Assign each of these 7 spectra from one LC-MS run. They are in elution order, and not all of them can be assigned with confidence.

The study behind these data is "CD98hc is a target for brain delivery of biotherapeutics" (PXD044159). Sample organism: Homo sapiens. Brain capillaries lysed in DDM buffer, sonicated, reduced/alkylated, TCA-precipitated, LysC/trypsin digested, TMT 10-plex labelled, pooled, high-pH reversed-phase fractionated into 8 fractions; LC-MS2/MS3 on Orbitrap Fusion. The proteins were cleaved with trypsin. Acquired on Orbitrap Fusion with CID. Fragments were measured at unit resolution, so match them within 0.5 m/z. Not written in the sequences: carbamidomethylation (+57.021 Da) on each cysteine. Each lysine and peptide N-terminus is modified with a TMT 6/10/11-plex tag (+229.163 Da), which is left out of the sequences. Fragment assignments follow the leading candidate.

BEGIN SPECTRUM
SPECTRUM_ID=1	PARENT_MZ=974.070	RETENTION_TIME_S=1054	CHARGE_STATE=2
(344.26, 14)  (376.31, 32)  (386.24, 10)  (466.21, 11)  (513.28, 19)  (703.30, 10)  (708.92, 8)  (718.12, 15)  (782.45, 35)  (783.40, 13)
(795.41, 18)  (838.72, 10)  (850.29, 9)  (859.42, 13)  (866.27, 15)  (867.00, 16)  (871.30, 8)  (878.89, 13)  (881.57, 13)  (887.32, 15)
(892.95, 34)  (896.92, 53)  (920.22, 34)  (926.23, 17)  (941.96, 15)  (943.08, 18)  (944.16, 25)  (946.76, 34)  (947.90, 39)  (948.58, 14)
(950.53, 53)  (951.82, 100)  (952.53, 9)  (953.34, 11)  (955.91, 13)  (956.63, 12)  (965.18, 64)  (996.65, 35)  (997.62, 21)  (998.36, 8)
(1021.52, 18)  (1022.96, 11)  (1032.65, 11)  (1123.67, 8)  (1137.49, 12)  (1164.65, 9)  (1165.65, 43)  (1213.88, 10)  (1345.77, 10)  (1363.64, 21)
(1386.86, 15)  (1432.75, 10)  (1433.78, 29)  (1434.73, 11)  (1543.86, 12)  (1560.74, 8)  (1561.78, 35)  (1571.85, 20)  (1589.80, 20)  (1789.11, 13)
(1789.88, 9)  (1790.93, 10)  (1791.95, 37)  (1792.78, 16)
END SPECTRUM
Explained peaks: 376.31 y1, 513.28 y2, 782.45 y5, 950.53 y7, 1021.52 y8, 1432.75 y13, 1560.74 y15, 386.24 b1, 996.65 b9, 1164.65 b11, 1433.78 b14, 1543.86 y15-NH3, 1345.77 b13-NH3, 783.40 y5 iso1, 997.62 b9 iso1, 1434.73 b14 iso1
Leading candidate: RGAPAAATAPAPTAHK isolated at M+1
Estimated confidence: 65%

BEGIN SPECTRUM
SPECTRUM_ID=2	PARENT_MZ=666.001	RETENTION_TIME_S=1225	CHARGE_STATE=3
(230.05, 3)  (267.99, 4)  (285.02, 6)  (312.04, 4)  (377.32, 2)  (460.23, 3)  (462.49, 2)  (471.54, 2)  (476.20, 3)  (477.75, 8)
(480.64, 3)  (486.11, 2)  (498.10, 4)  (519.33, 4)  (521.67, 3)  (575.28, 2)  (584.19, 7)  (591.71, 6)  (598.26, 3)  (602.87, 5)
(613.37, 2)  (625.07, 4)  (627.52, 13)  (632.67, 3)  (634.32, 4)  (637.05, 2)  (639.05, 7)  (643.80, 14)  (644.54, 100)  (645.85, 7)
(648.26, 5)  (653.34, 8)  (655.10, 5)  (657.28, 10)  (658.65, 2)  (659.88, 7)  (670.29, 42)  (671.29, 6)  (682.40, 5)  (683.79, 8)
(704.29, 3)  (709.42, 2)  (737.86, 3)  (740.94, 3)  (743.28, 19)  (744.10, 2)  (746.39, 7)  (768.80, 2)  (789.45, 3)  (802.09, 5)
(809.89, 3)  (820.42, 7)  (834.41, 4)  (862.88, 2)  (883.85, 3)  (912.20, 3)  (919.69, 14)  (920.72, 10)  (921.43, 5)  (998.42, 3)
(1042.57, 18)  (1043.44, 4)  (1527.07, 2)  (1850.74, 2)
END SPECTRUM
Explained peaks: 460.23 y4, 743.28 y7, 1042.57 y10, 521.67 y10++, 498.10 b3, 670.29 b5, 477.75 b8++, 627.52 b11++, 683.79 b12++, 768.80 b14++, 834.41 b15++, 862.88 b16++, 312.04 y3-NH3, 613.37 y6-NH3, 653.34 b5-NH3, 671.29 b5 iso1, 744.10 y7 iso1, 1043.44 y10 iso1
Leading candidate: GPNGDAGRP[+15.9949]GEP[+15.9949]GLMGPR
Estimated confidence: 75%

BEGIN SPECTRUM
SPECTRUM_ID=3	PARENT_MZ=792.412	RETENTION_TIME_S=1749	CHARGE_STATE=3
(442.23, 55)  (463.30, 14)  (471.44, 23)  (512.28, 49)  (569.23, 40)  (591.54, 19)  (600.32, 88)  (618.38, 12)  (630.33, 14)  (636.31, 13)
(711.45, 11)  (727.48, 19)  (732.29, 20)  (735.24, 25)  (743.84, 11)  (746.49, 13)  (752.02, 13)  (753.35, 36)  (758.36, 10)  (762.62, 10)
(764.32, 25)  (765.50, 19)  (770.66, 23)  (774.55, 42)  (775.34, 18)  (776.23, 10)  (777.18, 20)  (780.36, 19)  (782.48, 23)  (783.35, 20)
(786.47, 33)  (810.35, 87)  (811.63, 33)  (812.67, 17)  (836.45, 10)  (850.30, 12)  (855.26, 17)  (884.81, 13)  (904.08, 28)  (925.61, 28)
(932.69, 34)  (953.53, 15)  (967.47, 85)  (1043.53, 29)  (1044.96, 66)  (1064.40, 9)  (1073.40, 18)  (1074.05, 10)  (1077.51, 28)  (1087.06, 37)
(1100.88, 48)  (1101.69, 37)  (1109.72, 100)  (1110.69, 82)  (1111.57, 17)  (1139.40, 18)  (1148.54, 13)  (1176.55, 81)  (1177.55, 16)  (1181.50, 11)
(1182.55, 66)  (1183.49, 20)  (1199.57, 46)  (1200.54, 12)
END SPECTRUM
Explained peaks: 442.23 y4, 1199.57 y12, 600.32 y12++, 811.63 y17++, 904.08 y19++, 932.69 y20++, 512.28 b3, 569.23 b4, 753.35 b6, 810.35 b7, 1077.51 b10, 1176.55 b11, 967.47 b19++, 1100.88 b22++, 636.31 b12-H2O++, 1044.96 y22++ or b21++, 786.47 precursor-H2O+++, 1177.55 b11 iso1, 1200.54 y12 iso1
Leading candidate: GPQGPSGPP[+15.9949]GVP[+15.9949]GSP[+15.9949]GSSRPGLR
Estimated confidence: 70%

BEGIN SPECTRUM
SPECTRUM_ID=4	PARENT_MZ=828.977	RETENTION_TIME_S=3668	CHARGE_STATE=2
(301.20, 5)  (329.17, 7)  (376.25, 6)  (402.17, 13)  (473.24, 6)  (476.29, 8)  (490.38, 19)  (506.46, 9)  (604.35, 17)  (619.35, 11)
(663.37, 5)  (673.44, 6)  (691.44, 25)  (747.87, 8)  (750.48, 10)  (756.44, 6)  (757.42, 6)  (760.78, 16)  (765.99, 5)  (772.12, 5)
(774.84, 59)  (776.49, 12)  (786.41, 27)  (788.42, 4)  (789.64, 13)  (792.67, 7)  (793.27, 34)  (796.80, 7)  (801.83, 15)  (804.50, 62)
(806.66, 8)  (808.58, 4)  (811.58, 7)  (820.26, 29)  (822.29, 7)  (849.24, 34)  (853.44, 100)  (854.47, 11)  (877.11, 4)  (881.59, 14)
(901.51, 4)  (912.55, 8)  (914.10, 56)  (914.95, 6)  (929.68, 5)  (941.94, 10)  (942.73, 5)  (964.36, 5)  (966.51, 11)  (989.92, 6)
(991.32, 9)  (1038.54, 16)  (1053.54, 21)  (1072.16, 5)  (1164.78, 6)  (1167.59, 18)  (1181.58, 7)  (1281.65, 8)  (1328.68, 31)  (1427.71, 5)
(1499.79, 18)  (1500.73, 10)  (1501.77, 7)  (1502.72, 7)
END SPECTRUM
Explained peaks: 376.25 y1, 490.38 y2, 619.35 y3, 756.44 y4, 853.44 y5, 966.51 y6, 1053.54 y7, 1181.58 y8, 1328.68 y9, 329.17 b1, 476.29 b2, 604.35 b3, 691.44 b4, 804.50 b5, 901.51 b6, 1038.54 b7, 1167.59 b8, 1281.65 b9, 473.24 y2-NH3, 673.44 b4-H2O, 786.41 b5-H2O, 301.20 a1, 663.37 a4, 776.49 a5, 820.26 precursor-H2O++, 854.47 y5 iso1
Leading candidate: VFQSLPHENK
Estimated confidence: 99%

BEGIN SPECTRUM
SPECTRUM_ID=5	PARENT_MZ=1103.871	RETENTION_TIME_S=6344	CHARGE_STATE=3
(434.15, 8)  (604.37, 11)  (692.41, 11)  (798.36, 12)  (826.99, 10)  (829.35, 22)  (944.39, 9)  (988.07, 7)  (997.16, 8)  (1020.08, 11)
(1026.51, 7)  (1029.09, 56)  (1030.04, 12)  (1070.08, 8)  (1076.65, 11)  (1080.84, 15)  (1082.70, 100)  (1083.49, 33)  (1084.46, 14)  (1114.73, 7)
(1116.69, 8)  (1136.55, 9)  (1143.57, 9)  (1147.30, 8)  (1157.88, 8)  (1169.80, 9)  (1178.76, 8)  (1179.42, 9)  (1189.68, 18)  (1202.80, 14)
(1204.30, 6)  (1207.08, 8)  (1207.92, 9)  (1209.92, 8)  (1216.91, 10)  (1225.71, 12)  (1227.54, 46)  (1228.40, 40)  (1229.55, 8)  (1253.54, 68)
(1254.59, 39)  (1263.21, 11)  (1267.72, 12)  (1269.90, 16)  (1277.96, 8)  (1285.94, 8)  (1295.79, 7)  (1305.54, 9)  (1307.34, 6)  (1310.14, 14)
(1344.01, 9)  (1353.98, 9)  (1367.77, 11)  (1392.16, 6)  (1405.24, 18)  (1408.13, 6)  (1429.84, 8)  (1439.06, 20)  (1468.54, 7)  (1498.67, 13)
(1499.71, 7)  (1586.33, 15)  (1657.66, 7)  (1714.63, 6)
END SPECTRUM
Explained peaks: 692.41 y6, 829.35 y7, 944.39 y8, 1227.54 y11, 1498.67 y14, 798.36 y15++, 826.99 y16++, 1029.09 y20++, 1305.54 y26++, 1353.98 y27++, 1439.06 y29++, 434.15 b2, 604.37 b4, 1253.54 b11, 1657.66 b15, 1714.63 b16, 1468.54 b28++, 1026.51 y9-NH3, 1020.08 y20-H2O++, 1076.65 y21-H2O++, 1429.84 y29-H2O++, 1228.40 y11 iso1, 1254.59 b11 iso1, 1499.71 y14 iso1
Leading candidate: GFP[+15.9949]GPP[+15.9949]GPDGLP[+15.9949]GSM[+15.9949]GPP[+15.9949]GTPSVDHGFLVTR
Estimated confidence: 70%

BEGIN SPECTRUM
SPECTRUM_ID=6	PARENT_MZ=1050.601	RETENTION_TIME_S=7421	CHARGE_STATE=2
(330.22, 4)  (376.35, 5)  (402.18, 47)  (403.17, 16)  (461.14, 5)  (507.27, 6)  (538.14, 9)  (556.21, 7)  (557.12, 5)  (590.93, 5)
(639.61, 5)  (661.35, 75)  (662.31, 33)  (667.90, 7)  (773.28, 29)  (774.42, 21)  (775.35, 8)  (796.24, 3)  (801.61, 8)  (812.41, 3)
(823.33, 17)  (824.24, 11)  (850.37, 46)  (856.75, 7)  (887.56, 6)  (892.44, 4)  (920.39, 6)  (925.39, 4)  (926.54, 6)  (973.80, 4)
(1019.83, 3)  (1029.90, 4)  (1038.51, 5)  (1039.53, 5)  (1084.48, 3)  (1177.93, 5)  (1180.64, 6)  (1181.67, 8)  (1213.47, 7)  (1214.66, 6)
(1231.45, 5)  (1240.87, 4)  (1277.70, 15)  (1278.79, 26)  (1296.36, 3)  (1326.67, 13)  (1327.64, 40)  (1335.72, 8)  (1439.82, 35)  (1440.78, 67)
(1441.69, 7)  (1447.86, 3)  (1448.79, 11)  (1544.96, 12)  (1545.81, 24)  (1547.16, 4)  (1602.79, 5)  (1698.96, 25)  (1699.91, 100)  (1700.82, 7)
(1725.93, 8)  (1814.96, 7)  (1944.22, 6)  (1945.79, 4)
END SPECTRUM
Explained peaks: 376.35 y1, 507.27 y2, 661.35 y4, 774.42 y5, 887.56 y6, 1180.64 y9, 590.93 y9++, 1277.70 y10, 667.90 y11++, 1447.86 y12, 1544.96 y13, 773.28 y13++, 801.61 y14++, 1698.96 y15, 850.37 y15++, 402.18 b2, 556.21 b4, 823.33 b7, 920.39 b8, 1213.47 b11, 1326.67 b12, 1439.82 b13, 538.14 b4-H2O, 892.44 a8, 403.17 b2 iso1, 662.31 y4 iso1, 775.35 y5 iso1, 824.24 b7 iso1, 1214.66 b11 iso1
Leading candidate: GDPGPP[+15.9949]GPPPVILPGMK
Estimated confidence: 90%

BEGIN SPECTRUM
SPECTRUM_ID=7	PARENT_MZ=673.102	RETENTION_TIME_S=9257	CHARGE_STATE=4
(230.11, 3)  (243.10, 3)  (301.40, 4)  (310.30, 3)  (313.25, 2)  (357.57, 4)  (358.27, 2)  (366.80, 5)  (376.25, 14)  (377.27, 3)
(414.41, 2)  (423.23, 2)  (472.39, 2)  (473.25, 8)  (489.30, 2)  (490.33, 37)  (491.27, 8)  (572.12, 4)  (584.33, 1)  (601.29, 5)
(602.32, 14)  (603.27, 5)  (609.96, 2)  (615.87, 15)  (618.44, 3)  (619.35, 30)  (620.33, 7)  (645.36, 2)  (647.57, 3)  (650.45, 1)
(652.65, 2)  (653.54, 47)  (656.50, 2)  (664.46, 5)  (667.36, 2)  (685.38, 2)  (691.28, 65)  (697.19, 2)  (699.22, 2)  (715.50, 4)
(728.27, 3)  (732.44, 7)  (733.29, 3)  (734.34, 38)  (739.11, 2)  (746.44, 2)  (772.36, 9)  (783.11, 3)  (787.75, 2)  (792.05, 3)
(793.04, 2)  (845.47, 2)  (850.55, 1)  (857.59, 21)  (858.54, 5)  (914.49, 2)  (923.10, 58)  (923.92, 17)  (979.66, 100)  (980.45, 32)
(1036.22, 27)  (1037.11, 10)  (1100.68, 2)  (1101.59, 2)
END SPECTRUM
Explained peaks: 376.25 y1, 490.33 y2, 619.35 y3, 310.30 y3++, 732.44 y4, 366.80 y4++, 647.57 y9++, 615.87 y14+++, 746.44 b4, 792.05 b12++, 857.59 b13++, 979.66 b15++, 1036.22 b16++, 473.25 y2-NH3, 601.29 y3-H2O, 602.32 y3-NH3, 715.50 y4-NH3, 923.10 y14++ or b14++, 377.27 y1 iso1, 491.27 y2 iso1, 603.27 y3-NH3 iso1, 620.33 y3 iso1, 733.29 y4 iso1
Leading candidate: QTWTVQNN[+0.9840]GHSVMMLLENK
Estimated confidence: 50%
Alternative assignments: QTWTVQ[+0.9840]NNGHSVMMLLENK (25%); QTWTVQN[+0.9840]NGHSVMMLLENK (10%)